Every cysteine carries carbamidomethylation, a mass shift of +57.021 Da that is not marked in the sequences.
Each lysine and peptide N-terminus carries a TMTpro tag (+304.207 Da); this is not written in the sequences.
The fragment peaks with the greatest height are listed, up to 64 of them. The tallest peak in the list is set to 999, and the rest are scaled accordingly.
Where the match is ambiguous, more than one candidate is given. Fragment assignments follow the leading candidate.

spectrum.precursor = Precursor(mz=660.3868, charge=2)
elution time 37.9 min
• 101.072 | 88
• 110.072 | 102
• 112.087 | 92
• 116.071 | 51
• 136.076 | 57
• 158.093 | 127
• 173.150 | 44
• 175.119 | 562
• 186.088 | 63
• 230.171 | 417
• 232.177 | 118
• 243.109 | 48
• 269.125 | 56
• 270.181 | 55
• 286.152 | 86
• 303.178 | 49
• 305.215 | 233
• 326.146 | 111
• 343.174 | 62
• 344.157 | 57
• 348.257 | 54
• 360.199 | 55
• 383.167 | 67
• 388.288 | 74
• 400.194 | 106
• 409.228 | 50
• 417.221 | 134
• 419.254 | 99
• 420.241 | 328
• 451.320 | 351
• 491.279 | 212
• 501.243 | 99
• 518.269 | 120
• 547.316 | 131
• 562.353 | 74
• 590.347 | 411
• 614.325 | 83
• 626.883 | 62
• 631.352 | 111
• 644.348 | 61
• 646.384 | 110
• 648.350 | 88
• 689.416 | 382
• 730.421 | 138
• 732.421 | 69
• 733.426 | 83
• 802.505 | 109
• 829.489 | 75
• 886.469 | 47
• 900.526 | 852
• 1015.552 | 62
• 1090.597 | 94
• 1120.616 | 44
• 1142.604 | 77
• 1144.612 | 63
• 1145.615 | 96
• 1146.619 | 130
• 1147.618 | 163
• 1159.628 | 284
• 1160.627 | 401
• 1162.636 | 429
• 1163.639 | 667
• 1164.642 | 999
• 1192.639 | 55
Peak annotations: 101.072: imm Q, 112.087: imm R-NH3, 158.093: y1-NH3, 175.119: y1, 243.109: internal-GGQ, 270.181: internal-AVV, 286.152: y2-NH3, 303.178: y2, 305.215: intact tag, 343.174: y3-NH3, 344.157: internal-TGGQ, 360.199: y3, 400.194: y4-NH3, 417.221: y4, 420.241: b1, 491.279: b2, 501.243: y5-NH3, 518.269: y5, 562.353: a3, 590.347: b3, 614.325: y6-NH3, 631.352: y6, 689.416: b4, 730.421: y7, 802.505: b5, 829.489: y8, 900.526: y9
What it could be: {"DAVVLTGGQR": "near certain"}
Mods: only the fixed ones | Calculated mass: 1318.7530 Da | Error: +4.6 ppm | Cleavages seen: 9 of 9 | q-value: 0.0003 | Stretches of unproven order: none

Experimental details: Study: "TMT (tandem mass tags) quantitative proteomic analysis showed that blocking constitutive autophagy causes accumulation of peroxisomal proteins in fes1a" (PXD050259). This sample is of Arabidopsis thaliana origin. Sample conditions: material: seedlings; medium: MS solid medium. Proteins were cut into peptides with trypsin. Data were collected with HCD fragmentation on Q Exactive HF.